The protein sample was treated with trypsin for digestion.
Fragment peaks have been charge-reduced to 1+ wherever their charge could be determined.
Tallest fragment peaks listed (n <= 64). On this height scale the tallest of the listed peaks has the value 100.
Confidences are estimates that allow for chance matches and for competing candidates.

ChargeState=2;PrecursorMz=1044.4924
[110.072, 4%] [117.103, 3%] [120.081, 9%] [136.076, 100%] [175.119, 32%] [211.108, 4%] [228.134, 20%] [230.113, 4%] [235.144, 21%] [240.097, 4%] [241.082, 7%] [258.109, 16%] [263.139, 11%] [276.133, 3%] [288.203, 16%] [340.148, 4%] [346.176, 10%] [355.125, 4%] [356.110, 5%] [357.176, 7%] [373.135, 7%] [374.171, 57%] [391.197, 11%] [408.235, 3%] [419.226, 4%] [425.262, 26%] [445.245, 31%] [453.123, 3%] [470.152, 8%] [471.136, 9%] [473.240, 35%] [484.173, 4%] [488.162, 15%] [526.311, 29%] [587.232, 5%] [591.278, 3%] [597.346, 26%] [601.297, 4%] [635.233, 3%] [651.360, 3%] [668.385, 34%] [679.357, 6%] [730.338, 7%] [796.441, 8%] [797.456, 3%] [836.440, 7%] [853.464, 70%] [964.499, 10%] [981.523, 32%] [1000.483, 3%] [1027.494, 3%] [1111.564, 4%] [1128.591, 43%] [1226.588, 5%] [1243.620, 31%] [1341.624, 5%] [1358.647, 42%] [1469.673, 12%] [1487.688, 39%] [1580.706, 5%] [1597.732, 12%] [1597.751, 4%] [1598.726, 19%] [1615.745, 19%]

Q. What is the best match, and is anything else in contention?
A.
1) (-17.03)-QVYVQEDDFQGQAATHIR (99%)

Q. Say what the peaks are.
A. 175.119 (y_1) | 288.203 (y_2) | 425.262 (y_3) | 526.311 (y_4) | 597.346 (y_5) | 668.385 (y_6) | 796.441 (y_7) | 853.464 (y_8) | 981.523 (y_9) | 1128.591 (y_10) | 1243.620 (y_11) | 1358.647 (y_12) | 1487.688 (y_13) | 1615.745 (y_14) | 211.108 (b_2) | 374.171 (b_3) | 473.240 (b_4) | 601.297 (b_5) | 730.338 (b_6) | 408.235 (y_3-NH3) | 651.360 (y_6-NH3) | 836.440 (y_8-NH3) | 964.499 (y_9-NH3) | 1111.564 (y_10-NH3) | 1226.588 (y_11-NH3) | 1341.624 (y_12-NH3) | 1469.673 (y_13-H2O) | 1597.732 (y_14-H2O) | 1598.726 (y_14-NH3) | 346.176 (a_3) | 445.245 (a_4) | 228.134 (internal-VQ) | 230.113 (internal-QE-CO) | 235.144 (internal-VY-CO) | 240.097 (internal-QE-H2O) | 258.109 (internal-QE) | 263.139 (internal-VY) | 276.133 (internal-FQ) | 355.125 (internal-QED-H2O) | 357.176 (internal-VQE) | 373.135 (internal-QED) | 391.197 (internal-YVQ) | 488.162 (internal-QEDD) | 110.072 (immonium H) | 120.081 (immonium F) | 136.076 (immonium Y)

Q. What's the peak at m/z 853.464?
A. That peak, m/z 853.464, is y_8: the last 8 residues (GQAATHIR), charge 1+.

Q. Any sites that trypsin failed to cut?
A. Zero missed sites.

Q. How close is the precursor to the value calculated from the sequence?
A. Theory gives m/z 1044.4927; the error is then -0.3 ppm.